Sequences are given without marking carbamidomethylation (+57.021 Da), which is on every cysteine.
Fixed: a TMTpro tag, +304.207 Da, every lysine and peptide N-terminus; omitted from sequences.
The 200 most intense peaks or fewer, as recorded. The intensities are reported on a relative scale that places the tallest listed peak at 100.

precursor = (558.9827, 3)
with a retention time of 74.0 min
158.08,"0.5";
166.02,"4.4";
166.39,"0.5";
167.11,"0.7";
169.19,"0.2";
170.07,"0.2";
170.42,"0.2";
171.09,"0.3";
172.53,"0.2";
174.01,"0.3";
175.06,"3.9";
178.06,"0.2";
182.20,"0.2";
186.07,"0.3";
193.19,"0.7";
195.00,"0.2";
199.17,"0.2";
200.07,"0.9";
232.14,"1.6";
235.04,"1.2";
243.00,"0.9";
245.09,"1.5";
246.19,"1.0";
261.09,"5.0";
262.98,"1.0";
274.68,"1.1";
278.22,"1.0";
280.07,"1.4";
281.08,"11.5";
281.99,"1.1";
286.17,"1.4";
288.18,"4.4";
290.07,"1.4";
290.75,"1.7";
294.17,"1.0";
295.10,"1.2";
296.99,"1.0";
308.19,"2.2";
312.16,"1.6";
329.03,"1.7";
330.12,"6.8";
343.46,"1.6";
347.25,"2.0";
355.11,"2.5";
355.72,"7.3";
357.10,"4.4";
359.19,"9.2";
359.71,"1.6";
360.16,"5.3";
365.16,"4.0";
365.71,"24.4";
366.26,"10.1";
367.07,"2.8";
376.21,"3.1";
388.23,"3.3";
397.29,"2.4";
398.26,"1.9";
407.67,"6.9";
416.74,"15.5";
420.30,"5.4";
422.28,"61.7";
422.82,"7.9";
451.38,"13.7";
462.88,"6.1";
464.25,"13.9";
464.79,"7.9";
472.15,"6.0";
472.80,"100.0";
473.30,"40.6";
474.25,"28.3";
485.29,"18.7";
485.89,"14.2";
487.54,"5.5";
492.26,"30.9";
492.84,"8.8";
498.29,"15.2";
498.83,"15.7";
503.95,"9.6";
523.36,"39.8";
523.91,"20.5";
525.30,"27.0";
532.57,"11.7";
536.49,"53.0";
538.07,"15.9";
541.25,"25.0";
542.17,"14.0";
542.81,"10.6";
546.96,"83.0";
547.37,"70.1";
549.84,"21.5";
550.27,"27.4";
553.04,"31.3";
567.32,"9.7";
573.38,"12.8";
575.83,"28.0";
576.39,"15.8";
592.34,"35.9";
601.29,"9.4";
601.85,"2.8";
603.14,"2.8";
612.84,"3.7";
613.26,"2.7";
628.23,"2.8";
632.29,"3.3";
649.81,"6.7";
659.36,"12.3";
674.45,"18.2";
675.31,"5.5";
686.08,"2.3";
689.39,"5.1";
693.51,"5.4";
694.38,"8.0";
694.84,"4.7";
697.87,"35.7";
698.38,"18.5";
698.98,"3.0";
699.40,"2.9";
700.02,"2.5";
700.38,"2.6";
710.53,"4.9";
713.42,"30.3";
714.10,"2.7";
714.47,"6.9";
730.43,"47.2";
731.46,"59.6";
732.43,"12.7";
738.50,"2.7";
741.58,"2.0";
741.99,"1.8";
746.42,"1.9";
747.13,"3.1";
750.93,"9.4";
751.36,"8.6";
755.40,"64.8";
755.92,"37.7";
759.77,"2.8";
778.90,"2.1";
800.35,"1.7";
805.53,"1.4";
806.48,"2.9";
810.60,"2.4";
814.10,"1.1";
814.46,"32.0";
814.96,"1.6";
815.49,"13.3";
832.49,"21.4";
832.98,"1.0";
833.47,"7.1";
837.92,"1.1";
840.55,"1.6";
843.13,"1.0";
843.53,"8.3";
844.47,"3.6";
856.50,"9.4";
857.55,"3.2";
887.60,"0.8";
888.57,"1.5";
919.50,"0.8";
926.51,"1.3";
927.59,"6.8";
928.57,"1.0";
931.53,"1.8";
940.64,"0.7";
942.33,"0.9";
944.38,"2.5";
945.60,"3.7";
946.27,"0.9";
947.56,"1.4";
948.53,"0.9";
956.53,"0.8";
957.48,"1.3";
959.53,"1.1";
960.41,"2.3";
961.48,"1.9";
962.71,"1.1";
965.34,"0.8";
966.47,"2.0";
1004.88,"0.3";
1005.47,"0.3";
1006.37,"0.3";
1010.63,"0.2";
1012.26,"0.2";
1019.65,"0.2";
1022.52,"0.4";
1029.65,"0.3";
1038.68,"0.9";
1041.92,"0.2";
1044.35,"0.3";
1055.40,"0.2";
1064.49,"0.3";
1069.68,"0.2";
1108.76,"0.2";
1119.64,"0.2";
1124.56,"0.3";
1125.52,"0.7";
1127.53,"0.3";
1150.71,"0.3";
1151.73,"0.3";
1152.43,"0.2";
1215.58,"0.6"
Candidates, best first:
1) APDAALTGTVDALR	secure
Mods: only the fixed ones
Elemental formula: C66[13C]7H124N18[15N]2O24
Error: -0.6 ppm
Organism: Streptomyces formicae
Observed mass: 1673.926 Da
Ion assignments: 175.06 is y1, 288.18 is y2, 359.19 is y3, 474.25 is y4, 573.38 is y5, 674.45 is y6, 731.46 is y7, 366.26 is y7^2, 832.49 is y8, 416.74 is y8^2, 945.60 is y9, 376.21 is b1, 659.36 is b4, 730.43 is b5, 843.53 is b6, 422.28 is b6^2, 472.80 is b7^2, 601.29 is b10^2, 694.38 is b12^2, 750.93 is b13^2, 492.26 is b8-H2O^2, 542.81 is b9-H2O^2, 592.34 is b10-H2O^2, 473.30 is b2 or y9^2, 553.04 is precursor-H2O^3, 675.31 is y6+i, 732.43 is y7+i, 844.47 is b6+i

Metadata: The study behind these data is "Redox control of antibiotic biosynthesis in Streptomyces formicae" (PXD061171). Derived from Streptomyces formicae. The sample was digested using trypsin. MS instrument: Orbitrap Eclipse | fragmentation: CID. Expect fragment mass errors of up to 0.5 m/z.